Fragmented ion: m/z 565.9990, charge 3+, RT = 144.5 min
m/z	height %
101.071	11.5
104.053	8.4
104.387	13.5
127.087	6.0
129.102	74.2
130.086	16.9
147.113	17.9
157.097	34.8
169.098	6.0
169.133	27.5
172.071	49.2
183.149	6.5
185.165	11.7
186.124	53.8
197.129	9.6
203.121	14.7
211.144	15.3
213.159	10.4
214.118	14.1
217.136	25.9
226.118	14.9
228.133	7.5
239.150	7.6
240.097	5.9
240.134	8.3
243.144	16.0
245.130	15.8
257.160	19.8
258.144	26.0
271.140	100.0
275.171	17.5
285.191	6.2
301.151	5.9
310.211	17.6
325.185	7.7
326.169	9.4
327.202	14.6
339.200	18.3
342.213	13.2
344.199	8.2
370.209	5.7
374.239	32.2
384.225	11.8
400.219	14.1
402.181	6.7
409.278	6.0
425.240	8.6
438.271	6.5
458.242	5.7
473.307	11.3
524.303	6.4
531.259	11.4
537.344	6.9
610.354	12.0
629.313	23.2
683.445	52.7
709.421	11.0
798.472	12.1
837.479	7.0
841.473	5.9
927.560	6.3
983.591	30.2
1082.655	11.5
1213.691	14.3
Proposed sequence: VGNVIMVGKDPLVVQK - confident, 99%
Modified residues: none
Calculated mass: 1694.9753 Da
Explained intensity: 78%
Bonds covered: 12 of 15
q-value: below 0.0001
Species: Bordetella bronchiseptica
Order not fixed by the main ion series: V1-G2, G8-K9, P11-L12
Annotated peaks: {"b3": 271.140, "a2": 129.102, "int(GK)": 186.124, "y6": 683.445, "int(GN)": 172.071, "b2": 157.097, "y3": 374.239, "y9": 983.591, "y2-NH3": 258.144, "int(IM-CO)": 217.136, "y2-H2O": 257.160, "y1": 147.113, "int(PLV)": 310.211, "y2": 275.171, "y1-NH3": 130.086, "a3": 243.144, "int(IM)": 245.130, "int(PL)": 211.144, "int(NVI)": 327.202, "y11": 1213.691, "int(NV)": 214.118, "int(VGKD)": 400.219, "a4": 342.213, "y7": 798.472, "int(GNVI)": 384.225, "int(VI-CO)": 185.165, "y10": 1082.655, "imm. Q": 101.071, "y4": 473.307, "int(VI)": 213.159, "int(DPL)": 326.169, "int(DPLV)": 425.240, "imm. M": 104.053, "int(VIM)": 344.199, "int(VQ)": 228.133, "int(PL-CO)": 183.149, "int(VGK)": 285.191, "int(PLVV)": 409.278, "int(GKD)": 301.151, "b4": 370.209, "int(NVIM)": 458.242}

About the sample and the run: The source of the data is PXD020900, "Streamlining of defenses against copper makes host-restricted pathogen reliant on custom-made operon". The analysed material came from Bordetella bronchiseptica. Protease for the digest: trypsin. Tandem mass spectra were obtained on Q Exactive.